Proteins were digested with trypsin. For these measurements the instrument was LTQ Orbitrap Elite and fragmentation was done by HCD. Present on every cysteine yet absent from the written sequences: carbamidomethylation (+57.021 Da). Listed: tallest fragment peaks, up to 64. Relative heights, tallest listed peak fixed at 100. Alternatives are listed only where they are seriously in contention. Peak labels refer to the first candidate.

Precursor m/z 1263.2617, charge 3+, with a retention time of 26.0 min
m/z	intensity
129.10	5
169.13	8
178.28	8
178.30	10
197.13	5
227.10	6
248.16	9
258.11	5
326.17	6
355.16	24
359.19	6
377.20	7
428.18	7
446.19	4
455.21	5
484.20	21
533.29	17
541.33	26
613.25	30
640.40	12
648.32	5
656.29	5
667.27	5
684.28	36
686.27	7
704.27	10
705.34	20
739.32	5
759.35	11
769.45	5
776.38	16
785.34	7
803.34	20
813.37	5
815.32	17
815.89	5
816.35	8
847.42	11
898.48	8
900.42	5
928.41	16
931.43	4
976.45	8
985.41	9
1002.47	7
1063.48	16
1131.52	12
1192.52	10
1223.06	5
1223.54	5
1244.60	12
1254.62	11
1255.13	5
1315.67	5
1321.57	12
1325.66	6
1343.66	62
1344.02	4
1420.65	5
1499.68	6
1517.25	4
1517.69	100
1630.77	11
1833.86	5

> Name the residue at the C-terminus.
Lysine, i.e. K.

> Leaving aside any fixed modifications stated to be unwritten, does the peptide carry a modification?
No modifications to list.

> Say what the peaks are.
- 129.10: y1-H2O
- 169.13: internal VP-CO
- 197.13: internal VP
- 227.10: internal PE
- 248.16: y2
- 258.11: internal EQ
- 326.17: internal VPE
- 355.16: internal PEQ
- 359.19: y3-H2O
- 377.20: y3
- 428.18: b5-H2O
- 446.19: b5
- 455.21: internal PVEE
- 484.20: internal PEQE
- 533.29: y5
- 613.25: internal PEQEE
- 648.32: y6
- 684.28: internal PEQEEA
- 686.27: b7-H2O
- 704.27: b7
- 705.34: y7
- 759.35: y15++
- 776.38: y8
- 785.34: b8-H2O
- 803.34: b8
- 815.89: y16++
- 847.42: y9
- 931.43: b9
- 976.45: y10
- 1002.47: b10
- 1063.48: y11
- 1131.52: b11
- 1192.52: y12
- 1223.06: y23++
- 1244.60: b12
- 1315.67: a13
- 1321.57: y13
- 1325.66: b13-H2O
- 1343.66: b13
- 1420.65: y14
- 1499.68: y15-H2O
- 1517.69: y15
- 1630.77: y16

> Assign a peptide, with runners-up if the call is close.
DGSSVEEVKAELVPEQEEAMLPVEESEAAGDGVETK (high)

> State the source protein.
Nuclear autoantigenic sperm protein (Nasp, Q99MD9), residues 393 to 428.

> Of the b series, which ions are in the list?
b5, b7, b8, b9, b10, b11, b12 and b13.

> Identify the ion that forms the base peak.
At m/z 1517.69 the ion is y15, which denotes the last 15 residues (PVEESEAAGDGVETK), charge 1+.